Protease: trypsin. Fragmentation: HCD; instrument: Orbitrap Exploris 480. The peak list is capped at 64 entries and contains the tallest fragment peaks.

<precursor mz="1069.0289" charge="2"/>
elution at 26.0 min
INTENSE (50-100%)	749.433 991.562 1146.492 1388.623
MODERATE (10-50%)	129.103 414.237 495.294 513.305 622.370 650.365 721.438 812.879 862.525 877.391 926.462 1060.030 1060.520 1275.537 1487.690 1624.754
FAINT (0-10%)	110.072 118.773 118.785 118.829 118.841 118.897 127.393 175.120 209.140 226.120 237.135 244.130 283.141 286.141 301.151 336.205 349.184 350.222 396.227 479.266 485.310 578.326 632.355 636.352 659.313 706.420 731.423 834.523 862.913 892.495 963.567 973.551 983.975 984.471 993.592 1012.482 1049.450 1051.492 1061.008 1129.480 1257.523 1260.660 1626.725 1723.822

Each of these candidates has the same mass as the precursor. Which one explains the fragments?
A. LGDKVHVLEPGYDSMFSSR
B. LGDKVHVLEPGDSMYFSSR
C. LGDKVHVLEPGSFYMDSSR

B, namely LGDKVHVLEPGDSMYFSSR. The number of matched b and y ions is 20 for A, 23 for B and 20 for C.

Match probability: 0.99
Peak identities:
175.12: y_1
349.18: y_3
659.31: y_5
877.39: y_7
1049.45: y_9
1146.49: y_10
1275.54: y_11
1388.62: y_12
1487.69: y_13
1624.75: y_14
812.88: y_14²⁺
1723.82: y_15
926.46: y_16²⁺
983.98: y_17²⁺
1012.48: y_18²⁺
286.14: b_3
414.24: b_4
513.31: b_5
650.37: b_6
749.43: b_7
862.53: b_8
991.56: b_9
1260.66: b_12
1257.52: y_11-H2O
396.23: b_4-H2O
495.29: b_5-H2O
632.36: b_6-H2O
731.42: b_7-H2O
973.55: b_9-H2O
485.31: a_5
622.37: a_6
721.44: a_7
834.52: a_8
963.57: a_9
1060.03: p-H2O²⁺
1060.52: p-NH3²⁺
209.14: internal VH-CO
237.14: internal VH
244.13: internal DK
301.15: internal GDK
336.21: internal VHV
350.22: internal HVL
479.27: internal HVLE
110.07: H immonium
984.47: y_17²⁺ M+1